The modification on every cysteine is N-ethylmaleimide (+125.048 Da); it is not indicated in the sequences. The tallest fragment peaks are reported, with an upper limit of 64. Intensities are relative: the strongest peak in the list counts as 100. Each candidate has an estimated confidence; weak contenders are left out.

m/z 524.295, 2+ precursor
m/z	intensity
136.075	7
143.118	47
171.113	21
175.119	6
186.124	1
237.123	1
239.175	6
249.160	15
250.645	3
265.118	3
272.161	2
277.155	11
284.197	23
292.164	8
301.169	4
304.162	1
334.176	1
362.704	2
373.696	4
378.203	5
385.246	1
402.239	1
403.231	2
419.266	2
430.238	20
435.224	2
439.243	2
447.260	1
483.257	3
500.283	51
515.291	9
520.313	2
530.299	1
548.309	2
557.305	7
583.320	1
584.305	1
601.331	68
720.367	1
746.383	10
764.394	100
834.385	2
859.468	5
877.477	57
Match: GILYTPVER - confident
Modifications: none
Explained intensity: 95%
Backbone bonds with an ion: 7 of 8
Peak assignments:
mz,ion
136.075,Y immonium
143.118,a2
171.113,b2
175.119,y1
237.123,int. YT-28
249.160,int. LY-28
250.645,y4(2+)
265.118,int. YT
277.155,int. LY
284.197,b3
292.164,y5-18(2+)
301.169,y5(2+)
304.162,y2
373.696,y6-18(2+)
378.203,int. LYT
403.231,y3
419.266,a4
430.238,y7-18(2+)
439.243,y7(2+)
447.260,b4
483.257,y4-17
500.283,y4
515.291,parent-18(2+)
520.313,a5
530.299,b5-18
548.309,b5
583.320,y5-18
584.305,y5-17
601.331,y5
746.383,y6-18
764.394,y6
859.468,y7-18
877.477,y7

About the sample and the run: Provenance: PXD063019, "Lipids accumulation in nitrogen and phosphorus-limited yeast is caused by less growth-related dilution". Species in the dataset: Yarrowia lipolytica and Rhodotorula toruloides. Conditions of this sample: strain: IFO0880; material: cells; method: label-free data-dependent acquisition, Orbitrap Fusion Lumos. Protease: trypsin. MS/MS fragmentation: HCD.